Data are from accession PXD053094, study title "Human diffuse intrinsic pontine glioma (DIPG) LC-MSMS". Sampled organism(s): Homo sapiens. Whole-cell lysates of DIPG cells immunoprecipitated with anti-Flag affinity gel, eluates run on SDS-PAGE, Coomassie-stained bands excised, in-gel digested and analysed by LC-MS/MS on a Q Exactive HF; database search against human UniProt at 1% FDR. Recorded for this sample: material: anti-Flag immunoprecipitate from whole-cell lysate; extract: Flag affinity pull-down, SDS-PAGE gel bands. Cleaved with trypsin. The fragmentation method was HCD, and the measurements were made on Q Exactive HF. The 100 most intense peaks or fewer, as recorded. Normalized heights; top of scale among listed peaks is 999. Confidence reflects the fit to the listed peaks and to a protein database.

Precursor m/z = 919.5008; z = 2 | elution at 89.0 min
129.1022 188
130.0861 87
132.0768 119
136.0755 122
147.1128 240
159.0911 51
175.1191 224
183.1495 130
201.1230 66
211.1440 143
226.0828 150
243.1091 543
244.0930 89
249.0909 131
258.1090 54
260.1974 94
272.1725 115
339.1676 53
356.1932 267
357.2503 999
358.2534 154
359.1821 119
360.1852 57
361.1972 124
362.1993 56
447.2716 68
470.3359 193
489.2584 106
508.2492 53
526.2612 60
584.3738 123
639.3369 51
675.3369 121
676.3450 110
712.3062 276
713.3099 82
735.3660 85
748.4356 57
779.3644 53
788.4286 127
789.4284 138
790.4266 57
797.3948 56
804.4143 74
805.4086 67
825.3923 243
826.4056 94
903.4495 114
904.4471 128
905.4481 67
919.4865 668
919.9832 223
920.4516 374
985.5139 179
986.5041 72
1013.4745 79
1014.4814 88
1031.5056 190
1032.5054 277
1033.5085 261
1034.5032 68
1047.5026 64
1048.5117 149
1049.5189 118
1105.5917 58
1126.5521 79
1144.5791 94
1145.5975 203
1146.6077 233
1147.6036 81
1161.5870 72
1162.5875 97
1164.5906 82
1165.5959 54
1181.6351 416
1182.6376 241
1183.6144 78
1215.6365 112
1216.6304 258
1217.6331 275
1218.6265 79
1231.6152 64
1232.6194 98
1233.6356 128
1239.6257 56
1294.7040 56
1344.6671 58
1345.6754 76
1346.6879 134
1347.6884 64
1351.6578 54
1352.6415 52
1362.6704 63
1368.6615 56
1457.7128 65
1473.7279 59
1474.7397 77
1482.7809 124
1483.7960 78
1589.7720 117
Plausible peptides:
1. NQLSTLPVHLC[Trioxidation]NLPLK (0.90)
Mods: trioxidation on C11 | Theoretical neutral mass: 1836.9768 Da | Mass error: +5.6 ppm | Backbone bonds with an ion: 11 of 15 | From protein: DISP complex protein LRCH3 (LRCH3, Q96II8) | Position in protein: 138-153 | Species: Homo sapiens | Residues whose order the peaks leave open: N1-Q2, S4-T5, P7-V8, H9-L10
Ion assignments: [(129.1022, "y1-H2O+"), (130.0861, "y1-NH3+"), (147.1128, "y1+"), (226.0828, "b2-NH3+"), (243.1091, "b2+"), (260.1974, "y2+"), (339.1676, "b3-NH3+"), (356.1932, "b3+"), (357.2503, "y3+"), (358.2534, "y3+ M+1"), (447.2716, "int LPVH"), (470.3359, "y4+"), (526.2612, "b5-H2O+"), (584.3738, "y5+"), (639.3369, "b6-H2O+"), (712.3062, "int PVHLC[Trioxidation]N"), (713.3099, "int PVHLC[Trioxidation]N M+1"), (735.3660, "y6+"), (789.4284, "y14-H2O++"), (985.5139, "y8+"), (1164.5906, "y10-NH3+"), (1165.5959, "y10-NH3+ M+1"), (1181.6351, "y10+"), (1182.6376, "y10+ M+1"), (1294.7040, "y11+"), (1368.6615, "b12+"), (1482.7809, "y13+"), (1483.7960, "y13+ M+1")]